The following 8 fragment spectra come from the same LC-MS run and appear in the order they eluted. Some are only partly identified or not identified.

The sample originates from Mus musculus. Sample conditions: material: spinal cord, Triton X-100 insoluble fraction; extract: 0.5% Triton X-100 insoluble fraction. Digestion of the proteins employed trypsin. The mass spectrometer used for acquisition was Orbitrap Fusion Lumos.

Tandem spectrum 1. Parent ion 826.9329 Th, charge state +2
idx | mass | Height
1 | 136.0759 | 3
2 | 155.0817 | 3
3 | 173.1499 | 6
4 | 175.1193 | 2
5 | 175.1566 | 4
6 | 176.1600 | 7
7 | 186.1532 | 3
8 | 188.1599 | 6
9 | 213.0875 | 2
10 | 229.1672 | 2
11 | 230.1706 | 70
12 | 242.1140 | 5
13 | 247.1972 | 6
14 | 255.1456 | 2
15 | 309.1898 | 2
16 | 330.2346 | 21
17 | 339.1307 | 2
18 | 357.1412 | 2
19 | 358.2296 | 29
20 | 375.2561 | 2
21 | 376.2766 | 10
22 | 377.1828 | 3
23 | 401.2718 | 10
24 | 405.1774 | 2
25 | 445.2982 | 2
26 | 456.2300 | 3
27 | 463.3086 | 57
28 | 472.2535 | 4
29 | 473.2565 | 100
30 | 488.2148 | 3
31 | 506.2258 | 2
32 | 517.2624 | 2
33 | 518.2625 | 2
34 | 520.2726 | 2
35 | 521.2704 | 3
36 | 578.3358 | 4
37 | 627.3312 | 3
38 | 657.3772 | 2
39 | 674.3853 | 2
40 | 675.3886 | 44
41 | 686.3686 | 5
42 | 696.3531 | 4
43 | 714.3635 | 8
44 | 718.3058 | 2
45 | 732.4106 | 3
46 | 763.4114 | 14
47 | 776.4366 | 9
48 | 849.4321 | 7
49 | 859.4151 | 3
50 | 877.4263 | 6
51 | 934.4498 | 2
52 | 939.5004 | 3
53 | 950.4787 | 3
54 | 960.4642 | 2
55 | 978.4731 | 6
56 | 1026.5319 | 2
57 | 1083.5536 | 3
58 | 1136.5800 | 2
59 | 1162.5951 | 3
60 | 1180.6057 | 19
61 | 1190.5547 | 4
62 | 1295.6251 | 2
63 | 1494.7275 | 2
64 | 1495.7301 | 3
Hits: {"[+229.1629]-QDPGSYTPDSK[+229.1629]": "99%"}
Modifications: a TMT 6/10/11-plex tag on the N-terminus and a TMT 6/10/11-plex tag on K11 | Protein's organism: Mus musculus
Peak assignments:
m/z 136.08: Imm-Y
m/z 155.08: int(PG)
m/z 213.09: int(DP)
m/z 230.17: tag ion
m/z 242.11: int(PGS)
m/z 330.23: a1
m/z 357.14: int(DPGS)
m/z 358.23: b1
m/z 376.28: y1
m/z 405.18: int(PGSY)
m/z 445.30: y2-H2O
m/z 456.23: b2-NH3
m/z 463.31: y2
m/z 473.26: b2
m/z 506.23: int(PGSYT)
m/z 578.34: y3
m/z 627.33: b4
m/z 657.38: y4-H2O
m/z 675.39: y4
m/z 686.37: a5
m/z 696.35: b5-H2O
m/z 714.36: b5
m/z 776.44: y5
m/z 849.43: a6
m/z 859.42: b6-H2O
m/z 877.43: b6
m/z 939.50: y6
m/z 950.48: a7
m/z 960.46: b7-H2O
m/z 978.47: b7
m/z 1026.53: y7
m/z 1083.55: y8
m/z 1162.60: y9-H2O
m/z 1180.61: y9
m/z 1190.55: b9
m/z 1295.63: y10

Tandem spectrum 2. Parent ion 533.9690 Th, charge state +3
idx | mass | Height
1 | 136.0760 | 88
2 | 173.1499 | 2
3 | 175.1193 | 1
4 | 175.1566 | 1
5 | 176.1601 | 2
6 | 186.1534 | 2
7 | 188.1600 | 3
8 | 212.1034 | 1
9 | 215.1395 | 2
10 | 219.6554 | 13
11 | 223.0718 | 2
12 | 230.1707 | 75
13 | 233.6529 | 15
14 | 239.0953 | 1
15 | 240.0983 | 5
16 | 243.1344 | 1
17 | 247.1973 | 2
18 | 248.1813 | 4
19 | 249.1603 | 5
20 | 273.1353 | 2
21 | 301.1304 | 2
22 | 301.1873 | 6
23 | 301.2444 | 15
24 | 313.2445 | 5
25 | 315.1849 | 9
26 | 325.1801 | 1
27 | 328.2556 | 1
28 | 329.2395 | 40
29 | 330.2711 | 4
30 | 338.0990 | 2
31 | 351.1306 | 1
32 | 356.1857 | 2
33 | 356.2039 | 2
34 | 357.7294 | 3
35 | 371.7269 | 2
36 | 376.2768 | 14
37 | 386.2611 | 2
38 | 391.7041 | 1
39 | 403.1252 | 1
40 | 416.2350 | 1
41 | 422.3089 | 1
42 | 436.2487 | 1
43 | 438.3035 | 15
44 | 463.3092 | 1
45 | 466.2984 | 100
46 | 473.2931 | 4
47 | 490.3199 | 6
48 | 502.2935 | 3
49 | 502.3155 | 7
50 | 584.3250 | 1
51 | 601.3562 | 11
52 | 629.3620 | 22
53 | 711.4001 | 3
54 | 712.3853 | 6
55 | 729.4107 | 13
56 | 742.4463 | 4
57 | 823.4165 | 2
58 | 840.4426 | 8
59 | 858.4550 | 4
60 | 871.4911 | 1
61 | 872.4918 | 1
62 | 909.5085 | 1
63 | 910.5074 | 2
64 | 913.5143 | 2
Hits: {"[+229.1629]-VHYLEQQ[-17.0265]NK[+229.1629]": "70%", "something unlisted": "30%"}
Peak assignments:
m/z 136.08: Imm-Y
m/z 212.10: int(QQ[-17.0265]-CO)
m/z 215.14: int(LE-CO)
m/z 230.17: tag ion
m/z 233.65: b2^2+
m/z 240.10: int(QQ[-17.0265])
m/z 243.13: int(LE)
m/z 273.14: int(HY-CO)
m/z 301.13: int(HY)
m/z 301.24: a1
m/z 315.18: b3^2+
m/z 329.24: b1
m/z 371.73: b4^2+
m/z 376.28: y1
m/z 436.25: b5^2+
m/z 438.30: a2
m/z 466.30: b2
m/z 473.29: y2-NH3
m/z 490.32: y2
m/z 584.33: y3-NH3
m/z 601.36: y3
m/z 629.36: b3
m/z 711.40: y4-H2O
m/z 712.39: y4-NH3
m/z 729.41: y4
m/z 742.45: b4
m/z 840.44: y5-H2O
m/z 858.46: y5
m/z 871.49: b5
m/z 872.49: b5 iso1

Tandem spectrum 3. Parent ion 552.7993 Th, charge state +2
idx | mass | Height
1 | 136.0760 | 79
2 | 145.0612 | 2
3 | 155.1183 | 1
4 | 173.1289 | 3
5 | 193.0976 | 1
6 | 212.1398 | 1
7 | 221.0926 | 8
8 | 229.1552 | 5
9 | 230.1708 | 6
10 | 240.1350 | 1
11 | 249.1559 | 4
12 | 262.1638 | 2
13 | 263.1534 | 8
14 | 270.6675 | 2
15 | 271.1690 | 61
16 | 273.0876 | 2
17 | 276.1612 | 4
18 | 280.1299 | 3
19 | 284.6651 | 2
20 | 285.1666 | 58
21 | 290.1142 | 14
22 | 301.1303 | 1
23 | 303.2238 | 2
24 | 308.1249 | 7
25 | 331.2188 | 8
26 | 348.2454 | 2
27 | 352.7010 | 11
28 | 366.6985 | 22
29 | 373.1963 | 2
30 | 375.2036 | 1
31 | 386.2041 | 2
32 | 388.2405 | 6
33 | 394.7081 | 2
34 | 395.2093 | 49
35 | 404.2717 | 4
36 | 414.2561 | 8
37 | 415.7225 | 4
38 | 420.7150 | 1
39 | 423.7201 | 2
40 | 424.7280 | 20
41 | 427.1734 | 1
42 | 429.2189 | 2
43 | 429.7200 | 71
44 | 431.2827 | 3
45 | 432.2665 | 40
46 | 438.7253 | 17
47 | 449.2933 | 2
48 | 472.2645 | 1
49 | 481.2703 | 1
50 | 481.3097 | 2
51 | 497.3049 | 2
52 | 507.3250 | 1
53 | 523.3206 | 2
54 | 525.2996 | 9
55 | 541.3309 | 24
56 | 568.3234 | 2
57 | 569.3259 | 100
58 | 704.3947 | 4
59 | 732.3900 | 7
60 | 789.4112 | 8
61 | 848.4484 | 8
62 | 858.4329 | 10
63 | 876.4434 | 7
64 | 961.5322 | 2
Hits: {"[+229.1629]-TTHYGSLP": "95%"}
Modifications: a TMT 6/10/11-plex tag on the N-terminus | Protein's organism: Mus musculus
Peak assignments:
m/z 136.08: Imm-Y
m/z 145.06: int(GS)
m/z 193.10: int(YG-CO)
m/z 221.09: int(YG)
m/z 229.16: y2
m/z 230.17: tag ion
m/z 290.11: int(YGS-H2O)
m/z 301.13: int(HY)
m/z 303.22: a1
m/z 308.12: int(YGS)
m/z 331.22: b1
m/z 366.70: b4^2+
m/z 386.20: b5-H2O^2+
m/z 395.21: b5^2+
m/z 404.27: a2
m/z 414.26: b2-H2O
m/z 429.72: b6-H2O^2+
m/z 432.27: b2
m/z 438.73: b6^2+
m/z 541.33: a3
m/z 569.33: b3
m/z 704.39: a4
m/z 732.39: b4
m/z 789.41: b5
m/z 848.45: a6
m/z 858.43: b6-H2O
m/z 876.44: b6

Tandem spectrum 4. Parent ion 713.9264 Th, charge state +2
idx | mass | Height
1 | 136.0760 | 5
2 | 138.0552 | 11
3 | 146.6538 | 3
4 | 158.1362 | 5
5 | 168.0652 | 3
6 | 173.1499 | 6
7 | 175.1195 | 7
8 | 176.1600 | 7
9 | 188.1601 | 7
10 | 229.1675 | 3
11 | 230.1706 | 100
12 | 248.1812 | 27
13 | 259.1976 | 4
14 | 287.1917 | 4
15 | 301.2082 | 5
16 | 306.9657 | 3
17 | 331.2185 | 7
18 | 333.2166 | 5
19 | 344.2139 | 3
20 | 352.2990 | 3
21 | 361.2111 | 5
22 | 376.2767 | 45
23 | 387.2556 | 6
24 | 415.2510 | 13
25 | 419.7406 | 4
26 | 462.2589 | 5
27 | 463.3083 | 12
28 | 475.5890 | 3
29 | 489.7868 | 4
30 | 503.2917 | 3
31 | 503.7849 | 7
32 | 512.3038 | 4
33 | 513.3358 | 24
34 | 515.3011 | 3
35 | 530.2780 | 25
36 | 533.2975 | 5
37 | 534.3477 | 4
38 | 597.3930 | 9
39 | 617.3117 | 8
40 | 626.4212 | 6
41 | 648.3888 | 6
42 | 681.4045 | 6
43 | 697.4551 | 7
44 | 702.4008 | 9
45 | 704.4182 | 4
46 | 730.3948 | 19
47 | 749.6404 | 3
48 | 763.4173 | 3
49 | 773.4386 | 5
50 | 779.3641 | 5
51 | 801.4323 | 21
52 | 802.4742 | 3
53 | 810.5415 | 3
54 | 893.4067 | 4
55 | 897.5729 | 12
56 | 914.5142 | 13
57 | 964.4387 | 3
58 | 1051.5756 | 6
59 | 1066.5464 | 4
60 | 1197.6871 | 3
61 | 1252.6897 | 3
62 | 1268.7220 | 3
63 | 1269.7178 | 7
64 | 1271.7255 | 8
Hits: {"[+229.1629]-GQN[+0.9840]SLALHK[+229.1629]": "99%"}
Modifications: a TMT 6/10/11-plex tag on the N-terminus, deamidation on N3 and a TMT 6/10/11-plex tag on K9 | Protein's organism: Mus musculus
Peak assignments:
m/z 230.17: tag ion
m/z 259.20: a1
m/z 287.19: b1
m/z 376.28: y1
m/z 387.26: a2
m/z 415.25: b2
m/z 513.34: y2
m/z 530.28: b3
m/z 617.31: b4
m/z 626.42: y3
m/z 697.46: y4
m/z 702.40: a5
m/z 730.39: b5
m/z 773.44: a6
m/z 801.43: b6
m/z 810.54: y5
m/z 897.57: y6
m/z 914.51: b7
m/z 1051.58: b8

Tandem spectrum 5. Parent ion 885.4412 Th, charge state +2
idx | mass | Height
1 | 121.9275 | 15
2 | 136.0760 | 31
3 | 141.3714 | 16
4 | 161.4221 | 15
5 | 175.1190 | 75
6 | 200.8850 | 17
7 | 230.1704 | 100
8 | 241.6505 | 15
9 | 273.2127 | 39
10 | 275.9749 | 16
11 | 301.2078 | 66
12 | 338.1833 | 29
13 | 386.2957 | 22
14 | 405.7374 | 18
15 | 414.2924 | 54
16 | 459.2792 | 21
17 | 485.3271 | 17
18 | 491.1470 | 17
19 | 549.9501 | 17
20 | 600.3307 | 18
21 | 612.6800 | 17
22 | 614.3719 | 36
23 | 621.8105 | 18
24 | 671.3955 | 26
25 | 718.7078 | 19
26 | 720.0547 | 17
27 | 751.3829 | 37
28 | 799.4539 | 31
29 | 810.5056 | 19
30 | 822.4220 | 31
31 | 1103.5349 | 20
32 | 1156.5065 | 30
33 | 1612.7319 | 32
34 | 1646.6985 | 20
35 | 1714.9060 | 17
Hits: {"[+229.1629]-ALAEGQSC[+57.0215]GVYTER": "99%"}
Modifications: a TMT 6/10/11-plex tag on the N-terminus and carbamidomethylation on C8 | Protein's organism: Mus musculus
Peak assignments:
m/z 136.08: Imm-Y
m/z 175.12: y1
m/z 230.17: tag ion
m/z 273.21: a1
m/z 301.21: b1
m/z 386.30: a2
m/z 414.29: b2
m/z 485.33: b3
m/z 614.37: b4
m/z 671.40: b5
m/z 799.45: b6
m/z 1103.53: b9
m/z 1156.51: y10

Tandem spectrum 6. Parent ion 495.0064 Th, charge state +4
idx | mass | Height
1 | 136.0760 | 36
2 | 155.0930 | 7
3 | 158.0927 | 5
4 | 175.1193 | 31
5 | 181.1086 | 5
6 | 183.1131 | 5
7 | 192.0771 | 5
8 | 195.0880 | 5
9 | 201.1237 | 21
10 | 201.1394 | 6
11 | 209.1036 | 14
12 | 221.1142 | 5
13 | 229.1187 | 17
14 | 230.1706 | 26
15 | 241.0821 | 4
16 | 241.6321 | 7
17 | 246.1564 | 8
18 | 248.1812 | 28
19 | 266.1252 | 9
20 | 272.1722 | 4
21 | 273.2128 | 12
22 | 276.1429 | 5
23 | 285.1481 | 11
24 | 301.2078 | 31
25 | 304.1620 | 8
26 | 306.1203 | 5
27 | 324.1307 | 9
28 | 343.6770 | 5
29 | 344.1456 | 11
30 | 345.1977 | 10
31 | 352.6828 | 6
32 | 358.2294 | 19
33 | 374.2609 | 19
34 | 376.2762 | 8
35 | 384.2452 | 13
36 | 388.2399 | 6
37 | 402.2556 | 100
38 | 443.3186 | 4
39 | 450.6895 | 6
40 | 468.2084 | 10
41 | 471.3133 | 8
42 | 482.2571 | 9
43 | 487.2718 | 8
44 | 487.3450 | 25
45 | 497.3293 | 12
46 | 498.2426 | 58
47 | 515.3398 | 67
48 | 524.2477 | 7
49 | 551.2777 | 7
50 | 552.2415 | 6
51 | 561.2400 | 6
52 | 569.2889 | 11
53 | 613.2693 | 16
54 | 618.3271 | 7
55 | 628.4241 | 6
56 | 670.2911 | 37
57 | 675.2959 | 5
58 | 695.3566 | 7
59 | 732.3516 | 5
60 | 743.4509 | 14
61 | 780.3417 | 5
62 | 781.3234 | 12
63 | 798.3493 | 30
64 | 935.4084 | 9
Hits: {"[+229.1629]-ATIIDLDAHQGN[+0.9840]GHER": "99%"}
Modifications: a TMT 6/10/11-plex tag on the N-terminus and deamidation on N12 | Protein's organism: Mus musculus
Peak assignments:
m/z 158.09: y1-NH3
m/z 175.12: y1
m/z 181.11: int(AH-CO)
m/z 195.09: int(GH)
m/z 201.12: int(ID-CO)
m/z 209.10: int(AH)
m/z 221.11: y3^2+
m/z 229.12: int(ID)
m/z 230.17: tag ion
m/z 266.13: int(HQ)
m/z 273.21: a1
m/z 301.21: b1
m/z 304.16: y2
m/z 324.13: int(DAH)
m/z 344.15: int(DLD)
m/z 374.26: a2
m/z 384.25: b2-H2O
m/z 402.26: b2
m/z 468.21: y8^2+
m/z 487.35: a3
m/z 497.33: b3-H2O
m/z 498.24: y4
m/z 515.34: b3
m/z 561.24: y10^2+
m/z 613.27: y5
m/z 628.42: b4
m/z 670.29: y6
m/z 675.30: y12^2+
m/z 743.45: b5
m/z 780.34: y7-H2O
m/z 781.32: y7-NH3
m/z 798.35: y7
m/z 935.41: y8

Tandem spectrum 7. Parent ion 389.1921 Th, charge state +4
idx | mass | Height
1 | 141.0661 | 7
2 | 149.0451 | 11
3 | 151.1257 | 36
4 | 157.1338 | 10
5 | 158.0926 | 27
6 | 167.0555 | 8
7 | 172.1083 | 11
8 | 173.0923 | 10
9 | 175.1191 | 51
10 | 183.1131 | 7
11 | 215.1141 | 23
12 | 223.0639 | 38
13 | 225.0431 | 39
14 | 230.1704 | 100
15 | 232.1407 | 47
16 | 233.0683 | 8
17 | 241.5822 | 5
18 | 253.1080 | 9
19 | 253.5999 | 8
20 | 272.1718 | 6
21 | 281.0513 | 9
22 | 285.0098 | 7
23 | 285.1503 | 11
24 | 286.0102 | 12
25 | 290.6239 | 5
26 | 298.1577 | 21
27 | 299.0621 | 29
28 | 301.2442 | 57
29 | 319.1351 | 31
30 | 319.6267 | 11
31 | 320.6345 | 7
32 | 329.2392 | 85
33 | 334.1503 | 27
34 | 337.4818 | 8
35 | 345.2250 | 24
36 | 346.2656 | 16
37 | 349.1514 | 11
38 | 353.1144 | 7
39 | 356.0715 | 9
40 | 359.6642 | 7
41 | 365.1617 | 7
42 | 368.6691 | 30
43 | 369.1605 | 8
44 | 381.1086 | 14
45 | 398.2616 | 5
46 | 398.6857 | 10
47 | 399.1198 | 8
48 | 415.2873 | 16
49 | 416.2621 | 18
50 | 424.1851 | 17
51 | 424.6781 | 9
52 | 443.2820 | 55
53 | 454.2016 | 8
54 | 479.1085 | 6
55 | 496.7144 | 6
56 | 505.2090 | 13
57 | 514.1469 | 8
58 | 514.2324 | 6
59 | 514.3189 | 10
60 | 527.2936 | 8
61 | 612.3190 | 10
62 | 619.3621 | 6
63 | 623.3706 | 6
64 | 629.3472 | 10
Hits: {"[+229.1629]-VNADEVGGEALGR, carrying a calcium ion in place of two protons (+37.947 Da) at an undetermined site": "90%"}
Peak assignments:
m/z 158.09: y1-NH3
m/z 175.12: y1
m/z 215.11: y2-NH3
m/z 230.17: tag ion
m/z 232.14: y2
m/z 301.24: a1
m/z 329.24: b1
m/z 345.23: y3
m/z 349.15: y7^2+
m/z 381.11: int(VGGE[+37.9469])
m/z 398.69: y8^2+
m/z 415.29: a2
m/z 416.26: y4
m/z 443.28: b2
m/z 454.20: y9-H2O^2+
m/z 514.32: b3
m/z 612.32: b4-NH3
m/z 629.35: b4

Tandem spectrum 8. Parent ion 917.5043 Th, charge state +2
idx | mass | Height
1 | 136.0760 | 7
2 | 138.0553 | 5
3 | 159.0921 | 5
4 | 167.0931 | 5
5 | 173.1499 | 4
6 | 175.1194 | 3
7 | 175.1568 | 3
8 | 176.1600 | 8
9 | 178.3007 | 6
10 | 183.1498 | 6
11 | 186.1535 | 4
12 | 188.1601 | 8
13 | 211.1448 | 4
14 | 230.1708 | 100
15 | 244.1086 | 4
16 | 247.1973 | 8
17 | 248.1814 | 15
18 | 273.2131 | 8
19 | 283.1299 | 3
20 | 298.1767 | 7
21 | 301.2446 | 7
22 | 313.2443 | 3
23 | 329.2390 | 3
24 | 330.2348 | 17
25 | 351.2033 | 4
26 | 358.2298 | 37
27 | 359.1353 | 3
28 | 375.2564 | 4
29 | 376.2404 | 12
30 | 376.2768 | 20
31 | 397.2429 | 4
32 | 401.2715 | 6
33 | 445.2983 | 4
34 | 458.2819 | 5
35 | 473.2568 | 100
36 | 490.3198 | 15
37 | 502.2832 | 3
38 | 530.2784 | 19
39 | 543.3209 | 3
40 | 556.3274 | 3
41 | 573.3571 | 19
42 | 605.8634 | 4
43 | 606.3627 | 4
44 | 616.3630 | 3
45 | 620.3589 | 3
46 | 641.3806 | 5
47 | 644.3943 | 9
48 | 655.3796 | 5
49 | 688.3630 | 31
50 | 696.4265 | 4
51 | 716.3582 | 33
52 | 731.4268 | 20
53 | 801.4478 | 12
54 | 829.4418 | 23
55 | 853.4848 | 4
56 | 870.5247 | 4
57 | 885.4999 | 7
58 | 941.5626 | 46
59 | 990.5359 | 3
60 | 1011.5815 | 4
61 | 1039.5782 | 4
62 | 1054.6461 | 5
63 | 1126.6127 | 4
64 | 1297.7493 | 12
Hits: {"[+229.1629]-QN[+0.9840]GWLPISAM[+15.9949]NK[+229.1629]": "99%"}
Modifications: a TMT 6/10/11-plex tag on the N-terminus, deamidation on N2, oxidation on M10 and a TMT 6/10/11-plex tag on K12 | Protein's organism: Mus musculus
Peak assignments:
m/z 159.09: Imm-W
m/z 230.17: tag ion
m/z 298.18: int(PIS)
m/z 330.23: a1
m/z 358.23: b1
m/z 359.14: int(N[+0.9840]GW)
m/z 376.28: y1
m/z 473.26: b2
m/z 490.32: y2
m/z 502.28: a3
m/z 530.28: b3
m/z 573.36: y3-CH4SO
m/z 644.39: y4-CH4SO
m/z 688.36: a4
m/z 716.36: b4
m/z 731.43: y5-CH4SO
m/z 801.45: a5
m/z 829.44: b5
m/z 885.50: p-CH4SO^2+
m/z 941.56: y7-CH4SO
m/z 1011.58: a7
m/z 1039.58: b7
m/z 1054.65: y8-CH4SO
m/z 1126.61: b8
m/z 1297.75: y10-CH4SO